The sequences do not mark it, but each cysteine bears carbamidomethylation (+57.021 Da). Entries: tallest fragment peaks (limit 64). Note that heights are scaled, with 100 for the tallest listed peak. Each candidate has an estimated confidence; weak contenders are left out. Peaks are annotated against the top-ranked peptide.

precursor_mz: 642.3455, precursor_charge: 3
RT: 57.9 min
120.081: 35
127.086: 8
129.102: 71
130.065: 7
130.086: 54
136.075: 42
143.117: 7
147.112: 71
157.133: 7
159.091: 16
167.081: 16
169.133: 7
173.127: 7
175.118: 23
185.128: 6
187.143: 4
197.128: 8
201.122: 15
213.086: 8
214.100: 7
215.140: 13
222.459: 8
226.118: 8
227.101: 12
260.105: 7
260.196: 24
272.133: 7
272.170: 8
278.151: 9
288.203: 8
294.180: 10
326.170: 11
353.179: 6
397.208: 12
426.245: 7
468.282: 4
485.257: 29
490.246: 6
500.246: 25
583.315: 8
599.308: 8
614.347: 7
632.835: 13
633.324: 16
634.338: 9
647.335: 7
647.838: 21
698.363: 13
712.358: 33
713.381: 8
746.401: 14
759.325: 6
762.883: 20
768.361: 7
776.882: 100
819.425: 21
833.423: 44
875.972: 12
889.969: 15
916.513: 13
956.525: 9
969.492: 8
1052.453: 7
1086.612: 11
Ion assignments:
147.112 y1 +K
260.196 y2 +L
187.143 y3^2 +L
956.525 y8
272.133 b2 +RD
500.246 b4 +ID
599.308 b5 +V
485.257 b8^2 +VRD
583.315 b10^2 +PV
647.838 b11^2 +E
712.358 b12^2 +E
776.882 b13^2 +E
833.423 b14^2 +L
889.969 b15^2 +L
129.102 y1-H2O
130.086 y1-NH3
768.361 b13-NH3^2
169.133 internal PV-CO
197.128 internal PV
213.086 internal DP
326.170 internal PVE
Best hit: RDIDVVRDPVEEELLK
Estimated probability: 99%
Modifications: none
Precursor mass error: -6.2 ppm
Explained intensity: 53%
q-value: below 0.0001
Protein match: Tektin-2 (Tekt2, Q922G7)
Organism: Mus musculus
Residues the ladder does not order: R1-D2, I3-D4, V6-D8, P9-V10

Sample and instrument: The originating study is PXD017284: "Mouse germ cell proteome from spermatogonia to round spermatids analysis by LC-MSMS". The sample was obtained from Mus musculus. The sample: material: male germ cells; time: round spermatids; fraction: fraction 1. The digestion used trypsin. The measurements used Q Exactive HF as the mass spectrometer and HCD for fragmentation.